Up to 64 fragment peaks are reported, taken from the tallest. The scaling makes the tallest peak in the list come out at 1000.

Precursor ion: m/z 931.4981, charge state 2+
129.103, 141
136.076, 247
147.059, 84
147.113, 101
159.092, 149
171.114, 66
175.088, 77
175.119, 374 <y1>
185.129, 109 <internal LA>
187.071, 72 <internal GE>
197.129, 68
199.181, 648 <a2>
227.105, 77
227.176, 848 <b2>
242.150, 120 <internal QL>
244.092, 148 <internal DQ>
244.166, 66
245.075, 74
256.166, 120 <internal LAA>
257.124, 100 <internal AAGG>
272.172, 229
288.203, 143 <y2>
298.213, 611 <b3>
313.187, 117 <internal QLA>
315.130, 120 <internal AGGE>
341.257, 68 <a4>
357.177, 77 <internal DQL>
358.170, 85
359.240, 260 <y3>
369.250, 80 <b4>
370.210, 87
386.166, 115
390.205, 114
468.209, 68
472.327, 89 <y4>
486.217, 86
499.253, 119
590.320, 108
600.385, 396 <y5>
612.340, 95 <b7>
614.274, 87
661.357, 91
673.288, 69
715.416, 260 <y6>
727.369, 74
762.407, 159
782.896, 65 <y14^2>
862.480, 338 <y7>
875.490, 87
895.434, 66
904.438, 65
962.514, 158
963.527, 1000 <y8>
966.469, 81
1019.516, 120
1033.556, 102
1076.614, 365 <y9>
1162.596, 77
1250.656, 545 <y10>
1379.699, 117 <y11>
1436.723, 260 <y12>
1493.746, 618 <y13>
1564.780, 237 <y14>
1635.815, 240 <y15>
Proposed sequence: ILAAGGEC[+71.0371]ITFDQLALR (90%)
Calculated mass: 1860.9768 Da | Cleavages seen: 15 of 16 | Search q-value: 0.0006 | Species: Ectocarpus siliculosus | Neutral mass: 1860.982 Da | Residues the ladder does not order: none

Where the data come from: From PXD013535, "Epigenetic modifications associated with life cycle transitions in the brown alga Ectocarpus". Sample source (organism): Ectocarpus siliculosus. Recorded for this sample: strain: Ec32; material: histones from isolated nuclei; extract: acid-extracted histones, SDS-PAGE gel band, protease digest. The peptides come from proteins digested with trypsin. Fragmentation was carried out by HCD, with Q Exactive HF-X as the instrument.